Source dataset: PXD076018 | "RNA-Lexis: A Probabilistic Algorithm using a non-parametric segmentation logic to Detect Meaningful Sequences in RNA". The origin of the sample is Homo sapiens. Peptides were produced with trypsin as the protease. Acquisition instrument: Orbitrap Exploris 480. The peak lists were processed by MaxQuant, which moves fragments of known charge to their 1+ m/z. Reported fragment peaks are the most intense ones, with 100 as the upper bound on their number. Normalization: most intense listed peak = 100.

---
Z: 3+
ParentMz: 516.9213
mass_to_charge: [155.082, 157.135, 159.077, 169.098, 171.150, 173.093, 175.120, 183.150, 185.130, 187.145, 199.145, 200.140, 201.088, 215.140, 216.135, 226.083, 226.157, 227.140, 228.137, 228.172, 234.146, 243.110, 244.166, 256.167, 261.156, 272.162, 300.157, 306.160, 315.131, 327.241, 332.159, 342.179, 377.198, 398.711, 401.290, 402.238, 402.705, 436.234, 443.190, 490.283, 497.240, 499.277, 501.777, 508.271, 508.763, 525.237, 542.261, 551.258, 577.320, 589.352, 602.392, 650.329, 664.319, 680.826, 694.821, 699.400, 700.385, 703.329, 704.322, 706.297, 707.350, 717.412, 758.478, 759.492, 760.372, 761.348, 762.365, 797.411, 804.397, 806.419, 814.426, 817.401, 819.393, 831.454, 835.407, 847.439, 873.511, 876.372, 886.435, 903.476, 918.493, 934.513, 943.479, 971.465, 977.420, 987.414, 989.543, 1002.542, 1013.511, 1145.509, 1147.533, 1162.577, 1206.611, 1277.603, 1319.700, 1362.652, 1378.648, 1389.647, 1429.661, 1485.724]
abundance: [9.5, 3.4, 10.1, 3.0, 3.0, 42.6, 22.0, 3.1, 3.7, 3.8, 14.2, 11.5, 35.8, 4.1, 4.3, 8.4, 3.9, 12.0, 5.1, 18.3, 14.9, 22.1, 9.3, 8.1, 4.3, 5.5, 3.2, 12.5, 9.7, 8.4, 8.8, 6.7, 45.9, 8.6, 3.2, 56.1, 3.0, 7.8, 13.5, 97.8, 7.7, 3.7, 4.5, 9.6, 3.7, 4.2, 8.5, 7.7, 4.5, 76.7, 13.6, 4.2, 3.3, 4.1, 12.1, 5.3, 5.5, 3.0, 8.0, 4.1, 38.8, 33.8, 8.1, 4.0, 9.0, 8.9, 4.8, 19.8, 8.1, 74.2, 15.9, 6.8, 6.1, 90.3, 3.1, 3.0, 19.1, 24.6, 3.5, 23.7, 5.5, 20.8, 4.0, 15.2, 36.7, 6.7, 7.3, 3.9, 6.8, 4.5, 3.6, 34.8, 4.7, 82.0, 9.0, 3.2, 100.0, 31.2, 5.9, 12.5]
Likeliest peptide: (+57.02)-LTDC(+57.02)VVMRDPASK
ID confidence: tentative, 55%
Alternatives: LTD(+57.02)C(+57.02)VVMRDPASK (speculative, 10%)
Measured neutral mass: 1547.742 Da
Peak assignments for the first candidate:
  1378.65 y12
  1277.60 y11
  402.24 y4
  1162.58 y10
  903.48 y8
  234.15 y2
  244.17 a2
  804.40 y7
  272.16 b2
  501.78 y9++
  216.14 y2-H2O
  680.83 y12-H2O++
  1002.54 y9
  1147.53 b9
  402.71 y7++